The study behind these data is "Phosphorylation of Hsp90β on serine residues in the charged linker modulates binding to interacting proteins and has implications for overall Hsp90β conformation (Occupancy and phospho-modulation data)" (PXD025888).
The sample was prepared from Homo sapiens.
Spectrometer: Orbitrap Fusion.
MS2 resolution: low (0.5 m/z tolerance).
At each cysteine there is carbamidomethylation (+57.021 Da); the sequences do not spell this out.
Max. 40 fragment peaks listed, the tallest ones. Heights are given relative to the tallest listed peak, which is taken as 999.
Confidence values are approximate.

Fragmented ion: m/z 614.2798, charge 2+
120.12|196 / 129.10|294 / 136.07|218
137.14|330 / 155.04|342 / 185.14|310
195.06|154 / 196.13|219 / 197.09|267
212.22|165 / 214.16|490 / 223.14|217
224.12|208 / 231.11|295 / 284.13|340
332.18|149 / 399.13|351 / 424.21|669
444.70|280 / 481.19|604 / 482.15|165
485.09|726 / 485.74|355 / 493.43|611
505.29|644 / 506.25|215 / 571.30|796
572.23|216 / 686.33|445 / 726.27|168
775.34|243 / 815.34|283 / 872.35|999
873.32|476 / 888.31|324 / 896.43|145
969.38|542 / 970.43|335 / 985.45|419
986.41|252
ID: EEPGEDFPAAR(+10.01) [99%]
Formula: C46[13C]6H76N10[15N]4O20; Monoisotopic mass: 1226.5443 Da; Mass error: +0.6 ppm; Cleavages seen: 7 of 10; Species: Homo sapiens; Neutral mass: 1226.545 Da; Residues whose order the peaks leave open: P8-A10
Peak labels:
120.12|196 = F immonium / 129.10|294 = none / 136.07|218 = none
137.14|330 = none / 155.04|342 = none / 185.14|310 = y1
195.06|154 = none / 196.13|219 = none / 197.09|267 = none
212.22|165 = none / 214.16|490 = none / 223.14|217 = none
224.12|208 = none / 231.11|295 = a2 / 284.13|340 = none
332.18|149 = none / 399.13|351 = none / 424.21|669 = y4
444.70|280 = none / 481.19|604 = none / 482.15|165 = none
485.09|726 = y9++ / 485.74|355 = none / 493.43|611 = none
505.29|644 = none / 506.25|215 = none / 571.30|796 = y5
572.23|216 = y5 iso1 / 686.33|445 = y6 / 726.27|168 = none
775.34|243 = none / 815.34|283 = y7 / 872.35|999 = y8
873.32|476 = y8 iso1 / 888.31|324 = none / 896.43|145 = none
969.38|542 = y9 / 970.43|335 = y9 iso1 / 985.45|419 = none
986.41|252 = none